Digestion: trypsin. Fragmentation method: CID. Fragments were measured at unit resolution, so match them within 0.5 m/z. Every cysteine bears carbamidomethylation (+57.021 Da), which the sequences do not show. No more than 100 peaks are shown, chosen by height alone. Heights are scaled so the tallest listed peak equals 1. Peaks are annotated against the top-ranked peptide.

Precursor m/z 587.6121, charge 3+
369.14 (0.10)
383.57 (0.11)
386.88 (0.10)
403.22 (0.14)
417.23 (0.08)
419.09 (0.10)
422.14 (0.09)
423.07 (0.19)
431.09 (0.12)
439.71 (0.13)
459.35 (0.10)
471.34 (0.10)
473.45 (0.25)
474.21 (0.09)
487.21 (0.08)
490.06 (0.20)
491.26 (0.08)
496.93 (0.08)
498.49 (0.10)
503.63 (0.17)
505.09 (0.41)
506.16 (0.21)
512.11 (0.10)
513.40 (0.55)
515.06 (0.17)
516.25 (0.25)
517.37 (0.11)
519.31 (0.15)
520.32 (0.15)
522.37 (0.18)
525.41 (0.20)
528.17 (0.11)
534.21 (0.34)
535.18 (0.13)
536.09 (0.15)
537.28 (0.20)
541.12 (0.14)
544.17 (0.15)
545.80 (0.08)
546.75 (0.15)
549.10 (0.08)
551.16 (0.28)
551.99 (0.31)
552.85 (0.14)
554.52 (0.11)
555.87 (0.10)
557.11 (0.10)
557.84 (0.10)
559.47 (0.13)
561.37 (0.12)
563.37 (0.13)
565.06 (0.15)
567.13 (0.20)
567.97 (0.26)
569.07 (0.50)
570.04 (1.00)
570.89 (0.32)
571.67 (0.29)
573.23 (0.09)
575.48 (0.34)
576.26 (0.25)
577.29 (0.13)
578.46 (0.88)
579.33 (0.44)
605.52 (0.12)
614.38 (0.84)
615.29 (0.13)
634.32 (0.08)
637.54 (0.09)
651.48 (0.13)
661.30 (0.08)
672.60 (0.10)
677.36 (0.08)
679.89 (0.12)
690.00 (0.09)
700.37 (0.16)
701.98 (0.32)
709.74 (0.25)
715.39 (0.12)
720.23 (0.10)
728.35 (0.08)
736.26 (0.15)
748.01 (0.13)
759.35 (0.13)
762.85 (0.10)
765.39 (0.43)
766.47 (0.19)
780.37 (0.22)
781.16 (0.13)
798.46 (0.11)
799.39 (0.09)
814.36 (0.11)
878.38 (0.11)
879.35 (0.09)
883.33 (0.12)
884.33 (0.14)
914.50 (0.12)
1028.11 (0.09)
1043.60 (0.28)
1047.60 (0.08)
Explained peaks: 651.48 y5 | 765.39 y6 +N | 878.38 y7 +I | 439.71 y7^2 | 513.40 y8^2 +F | 614.38 y10^2 +N[Deamidated]S | 679.89 y11^2 +M | 403.22 b4 | 534.21 b5 +M | 736.26 b7 +N[Deamidated]S | 883.33 b8 +F | 555.87 b10^2 +IN | 535.18 b5 iso1 | 766.47 y6 iso1
Plausible peptides:
1. AMSIMN[Deamidated]SFINDIFEK | 95%
Modifications: deamidation on N6; Elemental formula: C78H121N17O25S2; Calculated mass: 1759.8161 Da; Matched intensity: 19%; Cleavages seen: 6 of 14; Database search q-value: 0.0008; Precursor neutral mass: 1759.814 Da; Stretches of unproven order: A1-I4, N6-S7, D11-K15